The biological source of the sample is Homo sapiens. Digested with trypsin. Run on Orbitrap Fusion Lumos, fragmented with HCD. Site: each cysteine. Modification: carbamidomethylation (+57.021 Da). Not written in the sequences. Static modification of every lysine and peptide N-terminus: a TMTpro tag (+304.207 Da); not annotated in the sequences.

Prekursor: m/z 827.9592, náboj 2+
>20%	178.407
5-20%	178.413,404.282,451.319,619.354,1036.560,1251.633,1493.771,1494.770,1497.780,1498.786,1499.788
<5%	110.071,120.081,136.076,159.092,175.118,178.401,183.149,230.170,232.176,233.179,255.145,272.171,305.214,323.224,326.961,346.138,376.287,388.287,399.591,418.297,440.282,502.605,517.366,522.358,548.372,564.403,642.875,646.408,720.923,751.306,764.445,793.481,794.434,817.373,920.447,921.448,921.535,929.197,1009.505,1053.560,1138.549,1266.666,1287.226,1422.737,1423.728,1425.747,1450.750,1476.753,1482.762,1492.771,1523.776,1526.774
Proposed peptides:
* VLEFQDFTVPR 99%
Modifications: only the fixed ones | Chemical formula: C71[13C]7H120N16[15N]2O21 | Calculated mass: 1653.9051 Da | Mass error: -0.8 ppm | Cleavages seen: 8 of 10 | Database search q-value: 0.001 | Source protein: Protein PRR14L (PRR14L, Q5THK1) | Position in protein: 2087-2097 | Organism: Homo sapiens | Precursor neutral mass: 1653.904 Da
Matched peaks: 120.081 [imm(F)] | 175.118 [y1] | 255.145 [y2-NH3] | 272.171 [y2] | 305.214 [whole tag] | 376.287 [a1] | 404.282 [b1] | 517.366 [b2] | 619.354 [y5] | 646.408 [b3] | 793.481 [b4] | 921.535 [b5] | 1009.505 [y8] | 1036.560 [b6] | 1138.549 [y9] | 1251.633 [y10] | 1266.666 [b8-H2O]